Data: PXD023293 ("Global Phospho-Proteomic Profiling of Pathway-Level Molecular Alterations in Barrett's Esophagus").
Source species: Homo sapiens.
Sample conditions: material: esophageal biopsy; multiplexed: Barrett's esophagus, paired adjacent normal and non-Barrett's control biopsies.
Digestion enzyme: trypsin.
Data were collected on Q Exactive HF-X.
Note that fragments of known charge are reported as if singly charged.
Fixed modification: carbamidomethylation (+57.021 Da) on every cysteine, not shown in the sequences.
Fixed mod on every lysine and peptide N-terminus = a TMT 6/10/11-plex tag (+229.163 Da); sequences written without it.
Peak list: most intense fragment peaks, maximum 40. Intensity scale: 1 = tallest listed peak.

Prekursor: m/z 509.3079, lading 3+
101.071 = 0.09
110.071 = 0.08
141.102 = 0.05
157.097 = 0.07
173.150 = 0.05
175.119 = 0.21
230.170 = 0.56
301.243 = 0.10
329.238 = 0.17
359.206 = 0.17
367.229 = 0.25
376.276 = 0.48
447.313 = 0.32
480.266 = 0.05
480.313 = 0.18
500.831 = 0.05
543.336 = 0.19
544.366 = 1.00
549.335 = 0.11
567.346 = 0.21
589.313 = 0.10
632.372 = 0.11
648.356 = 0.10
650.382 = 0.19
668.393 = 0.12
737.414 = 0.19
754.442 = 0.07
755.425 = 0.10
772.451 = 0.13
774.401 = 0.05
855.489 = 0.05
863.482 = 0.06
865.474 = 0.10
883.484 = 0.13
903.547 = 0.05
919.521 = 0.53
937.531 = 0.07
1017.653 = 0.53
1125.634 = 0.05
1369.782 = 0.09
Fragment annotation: y1 +K = 376.276 | y2 +A = 447.313 | y3 +P = 544.366 | b1 +H = 367.229 | b2 +L = 480.313 | b3 +S = 567.346 | b4 +T = 668.393 | b5 +S = 755.425 | b6 +Q = 883.484 | b3-H2O = 549.335 | b4-H2O = 650.382 | b5-H2O = 737.414 | b6-H2O = 865.474 | a6 = 855.489 | immonium Q = 101.071 | immonium H = 110.071 | cleaved tag = 230.170
Interpretation: HLSTSQVPAK
Estimated confidence: 99%
Lower-ranked matches: none close
Monoisotopic mass: 1524.9030 Da
Precursor mass error: -0.7 ppm
Bond coverage: 9 of 9
Protein match: Carnitine O-acetyltransferase (CRAT, P43155)
Location: 550-559
Organism: Homo sapiens
Measured neutral mass: 1524.902 Da
Specificity: one end was not made by the enzyme
Stretches of unproven order: none